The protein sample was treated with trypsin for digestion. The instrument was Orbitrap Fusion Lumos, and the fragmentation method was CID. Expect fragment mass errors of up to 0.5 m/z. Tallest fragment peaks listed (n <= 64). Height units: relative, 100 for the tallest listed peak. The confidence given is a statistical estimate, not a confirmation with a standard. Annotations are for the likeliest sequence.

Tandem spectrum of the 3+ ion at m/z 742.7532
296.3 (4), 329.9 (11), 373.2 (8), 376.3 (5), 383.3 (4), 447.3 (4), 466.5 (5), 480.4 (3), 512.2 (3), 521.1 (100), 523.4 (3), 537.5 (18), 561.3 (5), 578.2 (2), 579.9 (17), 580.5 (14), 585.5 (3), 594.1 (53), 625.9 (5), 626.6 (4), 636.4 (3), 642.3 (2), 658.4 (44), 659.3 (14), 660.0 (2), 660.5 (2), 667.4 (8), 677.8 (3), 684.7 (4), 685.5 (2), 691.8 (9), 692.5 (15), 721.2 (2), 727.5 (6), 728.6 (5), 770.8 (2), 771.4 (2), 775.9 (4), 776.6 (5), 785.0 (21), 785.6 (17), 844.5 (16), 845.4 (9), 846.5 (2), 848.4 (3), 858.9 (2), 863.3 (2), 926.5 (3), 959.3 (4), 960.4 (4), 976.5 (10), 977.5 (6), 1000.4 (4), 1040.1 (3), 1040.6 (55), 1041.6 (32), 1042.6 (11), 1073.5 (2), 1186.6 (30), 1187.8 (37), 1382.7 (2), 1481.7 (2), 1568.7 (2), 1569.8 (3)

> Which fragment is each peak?
376.3 y1, 447.3 y2, 561.3 y3, 658.4 y4, 329.9 y4^2, 373.2 y5^2, 844.5 y6, 1040.6 y8, 521.1 y8^2, 625.9 y10^2, 667.4 y17^3, 848.4 b8, 976.5 b9, 1073.5 b10, 537.5 b10^2, 1186.6 b11, 594.1 b11^2, 642.3 b12^2, 1382.7 b13, 691.8 b13^2, 1481.7 b14, 1568.7 b15, 785.0 b15^2, 775.9 b15-18^2, 659.3 y4 M+1, 845.4 y6 M+1, 977.5 b9 M+1, 1041.6 y8 M+1, 1569.8 b15 M+1

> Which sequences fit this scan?
LNPSVHAEQPIPVVSPNAK(+229.16) - firm

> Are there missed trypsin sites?
No missed sites.

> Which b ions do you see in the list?
b8, b9, b10, b11, b12, b13, b14 and b15.

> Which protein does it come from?
Phycobilisome linker polypeptide (cpcC, B1X535), residues 189 to 207.